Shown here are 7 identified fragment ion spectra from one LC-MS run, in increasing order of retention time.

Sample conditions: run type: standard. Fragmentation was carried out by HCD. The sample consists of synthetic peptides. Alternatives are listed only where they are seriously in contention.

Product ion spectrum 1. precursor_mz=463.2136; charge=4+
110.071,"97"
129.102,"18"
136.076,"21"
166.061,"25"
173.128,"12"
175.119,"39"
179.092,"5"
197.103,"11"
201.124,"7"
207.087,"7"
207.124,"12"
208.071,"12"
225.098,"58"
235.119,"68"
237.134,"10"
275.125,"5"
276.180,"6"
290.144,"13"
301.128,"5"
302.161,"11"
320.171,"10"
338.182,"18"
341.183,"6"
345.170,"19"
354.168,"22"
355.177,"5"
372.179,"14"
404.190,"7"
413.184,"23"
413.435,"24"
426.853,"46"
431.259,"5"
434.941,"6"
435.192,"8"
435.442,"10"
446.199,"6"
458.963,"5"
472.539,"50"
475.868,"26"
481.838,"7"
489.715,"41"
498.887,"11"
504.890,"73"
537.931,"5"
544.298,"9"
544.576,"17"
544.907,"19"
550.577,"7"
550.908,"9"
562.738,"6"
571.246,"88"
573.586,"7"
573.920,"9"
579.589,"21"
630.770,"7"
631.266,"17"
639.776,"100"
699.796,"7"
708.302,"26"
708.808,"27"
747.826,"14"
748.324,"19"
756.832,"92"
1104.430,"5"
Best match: LSHPHHYSSDRENDR
Assignment confidence: secure, 99%
Alternative assignments: nothing close
Peak annotations: 110.071 is imm. H, 136.076 is imm. Y, 173.128 is a2, 175.119 is y1, 197.103 is internal SH-CO, 201.124 is b2, 207.087 is internal SH-H2O, 207.124 is internal HP-CO, 225.098 is internal SH, 235.119 is internal HP, 275.125 is internal HH, 290.144 is y2, 301.128 is internal HY, 320.171 is b3-H2O, 338.182 is b3, 345.170 is y5(2+), 355.177 is b6(2+), 372.179 is internal HPH, 404.190 is y3, 413.184 is y13(4+), 413.435 is y13(4+) isotope, 426.853 is y10(3+), 434.941 is y14(4+), 435.192 is y14(4+) isotope, 435.442 is y14(4+) 2nd isotope, 446.199 is y7(2+), 472.539 is y11(3+), 489.715 is y8(2+), 504.890 is y12(3+), 550.577 is y13(3+), 550.908 is y13(3+) isotope, 562.738 is y9-NH3(2+), 571.246 is y9(2+), 579.589 is y14(3+), 630.770 is y10-H2O(2+), 631.266 is y10-NH3(2+), 639.776 is y10(2+), 699.796 is y11-NH3(2+), 708.302 is y11(2+), 708.808 is y11(2+) isotope, 747.826 is y12-H2O(2+), 748.324 is y12-NH3(2+), 756.832 is y12(2+)

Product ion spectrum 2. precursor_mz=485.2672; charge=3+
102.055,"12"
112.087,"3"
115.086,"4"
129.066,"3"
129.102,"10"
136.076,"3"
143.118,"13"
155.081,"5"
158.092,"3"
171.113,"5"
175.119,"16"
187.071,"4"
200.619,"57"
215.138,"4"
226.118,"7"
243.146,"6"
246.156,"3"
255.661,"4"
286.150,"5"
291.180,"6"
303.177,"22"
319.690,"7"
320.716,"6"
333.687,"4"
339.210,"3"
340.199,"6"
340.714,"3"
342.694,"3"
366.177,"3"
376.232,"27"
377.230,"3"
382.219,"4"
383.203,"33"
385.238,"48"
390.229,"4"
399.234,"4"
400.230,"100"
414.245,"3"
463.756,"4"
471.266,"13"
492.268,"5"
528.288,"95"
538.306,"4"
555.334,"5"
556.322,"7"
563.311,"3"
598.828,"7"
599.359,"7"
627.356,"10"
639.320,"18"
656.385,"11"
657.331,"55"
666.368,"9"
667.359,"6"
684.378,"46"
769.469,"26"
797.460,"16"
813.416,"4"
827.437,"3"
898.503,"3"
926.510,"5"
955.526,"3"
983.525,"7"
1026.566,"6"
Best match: EKRAAAGLEGAPGAR
Assignment confidence: secure, 99%
Alternative assignments: nothing close
Peak annotations: 102.055 is a1, 112.087 is imm. R-NH3, 129.066 is internal AG, 143.118 is internal GL-CO, 155.081 is internal PG, 158.092 is y1-NH3, 171.113 is internal GL, 175.119 is y1, 187.071 is internal EG, 200.619 is y4(2+), 226.118 is internal GAP, 243.146 is b4(2+), 246.156 is y2, 286.150 is y3-NH3, 303.177 is y3, 333.687 is b7-H2O(2+), 342.694 is b7(2+), 382.219 is y4-H2O, 383.203 is y4-NH3, 390.229 is b8-H2O(2+), 399.234 is b8(2+), 400.230 is y4, 414.245 is b3, 463.756 is b9(2+), 471.266 is y5, 492.268 is b10(2+), 528.288 is y6, 538.306 is b5-H2O, 556.322 is b5, 598.828 is y13(2+), 599.359 is a6, 627.356 is b6, 639.320 is y7-H2O, 656.385 is a7, 657.331 is y7, 666.368 is b7-H2O, 684.378 is b7, 769.469 is a8, 797.460 is b8, 827.437 is y9, 926.510 is b9, 955.526 is a10, 983.525 is b10

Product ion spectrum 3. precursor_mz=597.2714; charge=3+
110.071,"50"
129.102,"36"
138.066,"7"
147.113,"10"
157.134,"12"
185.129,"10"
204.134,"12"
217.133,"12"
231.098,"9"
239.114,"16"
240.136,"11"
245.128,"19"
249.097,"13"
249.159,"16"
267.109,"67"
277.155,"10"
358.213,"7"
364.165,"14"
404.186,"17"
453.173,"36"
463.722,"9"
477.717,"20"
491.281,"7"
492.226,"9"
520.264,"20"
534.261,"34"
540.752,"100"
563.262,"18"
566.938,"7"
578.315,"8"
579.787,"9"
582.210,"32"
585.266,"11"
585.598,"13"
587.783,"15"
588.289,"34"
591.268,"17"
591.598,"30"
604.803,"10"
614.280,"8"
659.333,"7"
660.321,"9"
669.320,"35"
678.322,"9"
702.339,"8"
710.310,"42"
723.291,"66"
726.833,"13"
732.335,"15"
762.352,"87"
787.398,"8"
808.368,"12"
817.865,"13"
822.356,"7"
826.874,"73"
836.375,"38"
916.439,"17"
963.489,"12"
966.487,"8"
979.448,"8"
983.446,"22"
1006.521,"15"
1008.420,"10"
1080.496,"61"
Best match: HEADEKPFIC[+57.0215]AQC[+57.0215]GK
Assignment confidence: secure, 99%
Alternative assignments: nothing close
Peak annotations: 110.071 is imm. H, 129.102 is y1-H2O, 147.113 is y1, 204.134 is y2, 217.133 is internal PF-CO, 239.114 is a2, 245.128 is internal PF, 249.097 is b2-H2O, 267.109 is b2, 358.213 is internal PFI, 364.165 is y3, 404.186 is b7(2+), 453.173 is b4, 477.717 is b8(2+), 492.226 is y4, 534.261 is b9(2+), 540.752 is y9(2+), 563.262 is y5, 582.210 is b5, 591.268 is parent-H2O(3+), 591.598 is parent-NH3(3+), 604.803 is y10(2+), 614.280 is b10(2+), 660.321 is y11-H2O(2+), 669.320 is y11(2+), 710.310 is b6, 723.291 is y6, 726.833 is y12(2+), 762.352 is y13(2+), 817.865 is y14-H2O(2+), 822.356 is b14(2+), 826.874 is y14(2+), 836.375 is y7, 983.446 is y8, 1080.496 is y9

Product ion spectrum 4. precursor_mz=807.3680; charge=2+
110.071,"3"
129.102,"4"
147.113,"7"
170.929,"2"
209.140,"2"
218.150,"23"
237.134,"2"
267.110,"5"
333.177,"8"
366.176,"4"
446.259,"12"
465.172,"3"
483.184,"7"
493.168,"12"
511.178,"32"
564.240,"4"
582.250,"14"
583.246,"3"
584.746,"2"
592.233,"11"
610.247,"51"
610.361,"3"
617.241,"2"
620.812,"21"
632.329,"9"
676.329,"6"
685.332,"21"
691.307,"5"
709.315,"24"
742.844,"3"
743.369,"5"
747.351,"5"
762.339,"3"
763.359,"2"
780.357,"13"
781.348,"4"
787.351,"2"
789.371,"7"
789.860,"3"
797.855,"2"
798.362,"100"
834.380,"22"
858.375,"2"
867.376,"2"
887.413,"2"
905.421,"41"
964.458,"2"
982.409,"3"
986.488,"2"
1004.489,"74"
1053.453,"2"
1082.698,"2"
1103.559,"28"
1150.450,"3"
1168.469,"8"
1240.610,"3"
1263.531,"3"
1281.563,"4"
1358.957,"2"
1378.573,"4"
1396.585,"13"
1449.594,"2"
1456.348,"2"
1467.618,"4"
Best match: EDEHVVASDADLDAK
Assignment confidence: secure, 99%
Alternative assignments: nothing close
Peak annotations: 110.071 is imm. H, 129.102 is y1-H2O, 147.113 is y1, 209.140 is internal HV-CO, 218.150 is y2, 237.134 is internal HV, 267.110 is internal EH, 333.177 is y3, 366.176 is internal EHV, 446.259 is y4, 483.184 is a4, 493.168 is b4-H2O, 511.178 is b4, 582.250 is a5, 584.746 is b11(2+), 592.233 is b5-H2O, 610.247 is b5, 620.812 is y12(2+), 632.329 is y6, 676.329 is y13-H2O(2+), 685.332 is y13(2+), 691.307 is b6-H2O, 709.315 is b6, 742.844 is y14(2+), 747.351 is y7, 762.339 is b7-H2O, 780.357 is b7, 798.362 is parent-H2O(2+), 834.380 is y8, 867.376 is b8, 887.413 is y9-H2O, 905.421 is y9, 982.409 is b9, 986.488 is y10-H2O, 1004.489 is y10, 1053.453 is b10, 1103.559 is y11, 1168.469 is b11, 1240.610 is y12, 1281.563 is b12, 1378.573 is b13-H2O, 1396.585 is b13, 1467.618 is b14

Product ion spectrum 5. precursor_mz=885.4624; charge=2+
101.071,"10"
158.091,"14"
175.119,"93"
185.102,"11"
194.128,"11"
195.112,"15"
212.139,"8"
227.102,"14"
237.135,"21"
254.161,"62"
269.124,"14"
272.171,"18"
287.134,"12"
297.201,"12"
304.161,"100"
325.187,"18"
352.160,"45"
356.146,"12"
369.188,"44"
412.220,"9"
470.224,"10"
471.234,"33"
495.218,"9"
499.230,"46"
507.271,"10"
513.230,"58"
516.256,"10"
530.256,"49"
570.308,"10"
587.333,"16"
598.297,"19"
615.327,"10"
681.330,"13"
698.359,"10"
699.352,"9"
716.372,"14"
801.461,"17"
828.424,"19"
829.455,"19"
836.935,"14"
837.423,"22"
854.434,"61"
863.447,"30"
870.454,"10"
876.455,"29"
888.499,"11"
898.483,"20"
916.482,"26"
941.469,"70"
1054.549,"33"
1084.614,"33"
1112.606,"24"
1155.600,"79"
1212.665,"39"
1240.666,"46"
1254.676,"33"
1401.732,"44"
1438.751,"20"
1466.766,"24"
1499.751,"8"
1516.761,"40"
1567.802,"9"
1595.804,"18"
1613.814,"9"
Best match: PRDFVTISPVQPEER
Assignment confidence: secure, 99%
Alternative assignments: nothing close
Peak annotations: 101.071 is imm. Q, 158.091 is y1-NH3, 175.119 is y1, 227.102 is internal PE, 237.135 is b2-NH3, 254.161 is b2, 287.134 is y2-NH3, 304.161 is y2, 325.187 is internal PVQ, 352.160 is b3-NH3, 356.146 is internal PEE, 369.188 is b3, 412.220 is internal SPVQ, 471.234 is y8(2+), 499.230 is b4-NH3, 507.271 is b9(2+), 513.230 is y4-NH3, 516.256 is b4, 530.256 is y4, 587.333 is a5, 598.297 is b5-NH3, 615.327 is b5, 698.359 is b6-H2O, 716.372 is b6, 801.461 is a7, 828.424 is y14-NH3(2+), 829.455 is b7, 836.935 is y14(2+), 854.434 is y7, 876.455 is parent-H2O(2+), 898.483 is b8-H2O, 916.482 is b8, 941.469 is y8, 1054.549 is y9, 1084.614 is a10, 1112.606 is b10, 1155.600 is y10, 1212.665 is a11, 1240.666 is b11, 1254.676 is y11, 1401.732 is y12, 1466.766 is b13, 1516.761 is y13, 1567.802 is a14, 1595.804 is b14

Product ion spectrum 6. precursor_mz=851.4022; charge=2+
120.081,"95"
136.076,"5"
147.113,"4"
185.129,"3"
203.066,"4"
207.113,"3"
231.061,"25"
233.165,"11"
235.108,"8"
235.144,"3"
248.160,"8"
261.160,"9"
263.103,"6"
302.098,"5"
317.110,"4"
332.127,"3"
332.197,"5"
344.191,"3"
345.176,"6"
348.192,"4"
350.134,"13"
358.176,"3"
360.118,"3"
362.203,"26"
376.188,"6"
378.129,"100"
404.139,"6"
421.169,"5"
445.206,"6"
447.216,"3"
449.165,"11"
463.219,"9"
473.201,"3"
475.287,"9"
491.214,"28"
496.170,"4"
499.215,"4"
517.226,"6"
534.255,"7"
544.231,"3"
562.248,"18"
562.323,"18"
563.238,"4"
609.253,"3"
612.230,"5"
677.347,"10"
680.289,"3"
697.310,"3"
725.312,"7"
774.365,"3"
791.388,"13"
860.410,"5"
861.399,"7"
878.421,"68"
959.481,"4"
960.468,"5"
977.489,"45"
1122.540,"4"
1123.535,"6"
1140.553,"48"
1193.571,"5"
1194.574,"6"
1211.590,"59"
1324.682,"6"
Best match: DDFIAYVSNDSLNTK
Assignment confidence: secure, 99%
Alternative assignments: nothing close
Peak annotations: 120.081 is imm. F, 136.076 is imm. Y, 147.113 is y1, 185.129 is internal IA, 203.066 is a2, 207.113 is internal AY-CO, 231.061 is b2, 233.165 is internal FI-CO, 235.108 is internal AY, 248.160 is y2, 261.160 is internal FI, 263.103 is internal DF, 317.110 is internal SND, 332.197 is internal FIA, 344.191 is y3-H2O, 345.176 is y3-NH3, 348.192 is internal IAY, 350.134 is a3, 360.118 is b3-H2O, 362.203 is y3, 376.188 is internal DFI, 378.129 is b3, 404.139 is internal SNDS, 463.219 is a4, 473.201 is b4-H2O, 475.287 is y4, 491.214 is b4, 534.255 is a5, 562.248 is b5, 562.323 is y5, 677.347 is y6, 725.312 is b6, 774.365 is y7-NH3, 791.388 is y7, 860.410 is y8-H2O, 861.399 is y8-NH3, 878.421 is y8, 959.481 is y9-H2O, 960.468 is y9-NH3, 977.489 is y9, 1122.540 is y10-H2O, 1123.535 is y10-NH3, 1140.553 is y10, 1193.571 is y11-H2O, 1194.574 is y11-NH3, 1211.590 is y11, 1324.682 is y12

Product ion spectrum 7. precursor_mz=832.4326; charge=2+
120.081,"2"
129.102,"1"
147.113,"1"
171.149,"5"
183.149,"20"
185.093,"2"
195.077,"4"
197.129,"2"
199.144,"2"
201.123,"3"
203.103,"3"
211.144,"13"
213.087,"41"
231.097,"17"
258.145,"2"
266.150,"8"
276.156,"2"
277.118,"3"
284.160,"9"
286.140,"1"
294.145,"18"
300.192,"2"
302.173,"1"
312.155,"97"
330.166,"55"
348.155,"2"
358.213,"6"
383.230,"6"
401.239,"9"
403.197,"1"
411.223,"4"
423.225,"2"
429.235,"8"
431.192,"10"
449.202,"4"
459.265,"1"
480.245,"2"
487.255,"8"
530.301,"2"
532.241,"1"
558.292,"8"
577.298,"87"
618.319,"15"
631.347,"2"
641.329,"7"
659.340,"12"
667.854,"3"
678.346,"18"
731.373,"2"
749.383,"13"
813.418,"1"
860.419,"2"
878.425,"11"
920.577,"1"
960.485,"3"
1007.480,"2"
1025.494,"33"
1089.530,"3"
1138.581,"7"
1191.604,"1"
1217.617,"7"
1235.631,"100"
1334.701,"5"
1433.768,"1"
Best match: ETVVPIFEATPGFEK
Assignment confidence: secure, 99%
Alternative assignments: nothing close
Peak annotations: 120.081 is imm. F, 129.102 is y1-H2O, 147.113 is y1, 171.149 is internal VV-CO, 183.149 is internal PI-CO, 197.129 is internal VP, 199.144 is internal VV, 201.123 is internal TV, 203.103 is a2, 211.144 is internal PI, 213.087 is b2-H2O, 231.097 is b2, 258.145 is y2-H2O, 276.156 is y2, 277.118 is internal FE, 300.192 is internal TVV, 302.173 is a3, 312.155 is b3-H2O, 330.166 is b3, 348.155 is internal FEA, 358.213 is internal PIF, 401.239 is a4, 403.197 is internal TPGF, 411.223 is b4-H2O, 423.225 is y3, 429.235 is b4, 431.192 is internal PGFE, 449.202 is internal FEAT, 480.245 is y4, 487.255 is internal PIFE, 558.292 is internal PIFEA, 577.298 is y5, 618.319 is y11(2+), 659.340 is y12-NH3(2+), 667.854 is y12(2+), 678.346 is y6, 731.373 is y7-H2O, 749.383 is y7, 860.419 is y8-H2O, 878.425 is y8, 1007.480 is y9-H2O, 1025.494 is y9, 1138.581 is y10, 1217.617 is y11-H2O, 1235.631 is y11, 1334.701 is y12, 1433.768 is y13